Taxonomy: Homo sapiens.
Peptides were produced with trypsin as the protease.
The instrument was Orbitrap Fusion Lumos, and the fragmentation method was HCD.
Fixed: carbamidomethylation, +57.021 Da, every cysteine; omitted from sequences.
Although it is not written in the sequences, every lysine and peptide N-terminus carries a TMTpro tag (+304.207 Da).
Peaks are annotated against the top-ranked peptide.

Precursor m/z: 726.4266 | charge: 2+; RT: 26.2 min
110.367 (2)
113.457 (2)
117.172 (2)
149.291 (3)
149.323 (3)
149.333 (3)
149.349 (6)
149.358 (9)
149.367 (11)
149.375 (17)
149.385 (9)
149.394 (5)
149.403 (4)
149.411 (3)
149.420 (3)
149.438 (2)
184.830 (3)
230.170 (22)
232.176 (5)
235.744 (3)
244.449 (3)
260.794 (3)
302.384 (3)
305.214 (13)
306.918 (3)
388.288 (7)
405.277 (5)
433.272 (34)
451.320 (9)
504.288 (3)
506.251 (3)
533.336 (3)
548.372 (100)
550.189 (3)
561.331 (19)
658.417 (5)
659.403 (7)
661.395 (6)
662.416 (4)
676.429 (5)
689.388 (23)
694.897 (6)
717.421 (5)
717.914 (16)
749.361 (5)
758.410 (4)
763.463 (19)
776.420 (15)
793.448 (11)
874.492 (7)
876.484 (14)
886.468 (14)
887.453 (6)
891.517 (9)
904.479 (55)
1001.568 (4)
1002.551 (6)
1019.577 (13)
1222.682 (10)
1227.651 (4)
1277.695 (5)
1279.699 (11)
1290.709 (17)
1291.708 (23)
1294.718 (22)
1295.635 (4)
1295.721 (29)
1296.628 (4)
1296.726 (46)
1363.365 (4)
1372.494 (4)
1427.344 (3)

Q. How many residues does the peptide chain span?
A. 7 amino acid residues.

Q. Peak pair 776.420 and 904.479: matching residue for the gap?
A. A residue mass of 128.059, that of glutamine (Q), matches the observed gap of 128.059.

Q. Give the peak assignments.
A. 451.320 [y(1)], 548.372 [y(2)], 676.429 [y(3)], 763.463 [y(4)], 891.517 [y(5)], 1019.577 [y(6)], 433.272 [b(1)], 561.331 [b(2)], 689.388 [b(3)], 776.420 [b(4)], 904.479 [b(5)], 658.417 [y(3)-H2O], 659.403 [y(3)-NH3], 874.492 [y(5)-NH3], 1001.568 [y(6)-H2O], 1002.551 [y(6)-NH3], 758.410 [b(4)-H2O], 886.468 [b(5)-H2O], 887.453 [b(5)-NH3], 405.277 [a(1)], 533.336 [a(2)], 661.395 [a(3)], 876.484 [a(5)], 717.421 [precursor-H2O++], 717.914 [precursor-NH3++], 305.214 [intact tag]

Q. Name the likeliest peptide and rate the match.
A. QQQSQPK (very strong, 99%)

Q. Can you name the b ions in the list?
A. b1, b2, b3, b4 and b5.

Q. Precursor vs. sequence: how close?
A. Taking 726.4267 as the calculated m/z, the error equals -0.2 ppm.

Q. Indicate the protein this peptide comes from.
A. Ribonucleoprotein PTB-binding 2 (RAVER2, Q9HCJ3), residues 547 to 553.